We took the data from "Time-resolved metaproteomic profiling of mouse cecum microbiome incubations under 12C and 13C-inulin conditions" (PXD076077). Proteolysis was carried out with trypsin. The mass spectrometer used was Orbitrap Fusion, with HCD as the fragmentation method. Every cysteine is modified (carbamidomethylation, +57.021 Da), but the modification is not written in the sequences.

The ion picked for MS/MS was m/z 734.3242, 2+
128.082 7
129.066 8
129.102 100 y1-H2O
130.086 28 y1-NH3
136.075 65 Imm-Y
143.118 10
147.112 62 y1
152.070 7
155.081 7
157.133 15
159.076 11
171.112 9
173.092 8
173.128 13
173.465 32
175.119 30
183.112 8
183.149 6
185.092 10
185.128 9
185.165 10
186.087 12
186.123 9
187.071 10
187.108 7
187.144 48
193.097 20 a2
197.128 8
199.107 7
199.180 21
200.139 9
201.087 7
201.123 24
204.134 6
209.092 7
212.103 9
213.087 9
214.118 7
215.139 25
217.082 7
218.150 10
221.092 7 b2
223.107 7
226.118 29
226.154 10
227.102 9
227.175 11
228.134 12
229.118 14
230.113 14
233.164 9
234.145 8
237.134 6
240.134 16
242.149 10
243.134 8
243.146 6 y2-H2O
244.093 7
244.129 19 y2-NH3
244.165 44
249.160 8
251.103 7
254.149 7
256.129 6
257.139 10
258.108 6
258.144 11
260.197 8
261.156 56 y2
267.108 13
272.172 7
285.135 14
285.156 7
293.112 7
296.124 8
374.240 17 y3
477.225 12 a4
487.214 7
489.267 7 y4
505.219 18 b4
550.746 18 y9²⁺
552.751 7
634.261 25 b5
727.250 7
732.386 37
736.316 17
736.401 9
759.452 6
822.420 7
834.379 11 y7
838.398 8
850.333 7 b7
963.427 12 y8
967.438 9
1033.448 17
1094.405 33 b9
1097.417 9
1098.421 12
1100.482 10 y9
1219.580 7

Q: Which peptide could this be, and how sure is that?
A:
1. GYFHETDEDINK [firm, 99%]

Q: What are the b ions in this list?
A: b2, b4, b5, b7 and b9.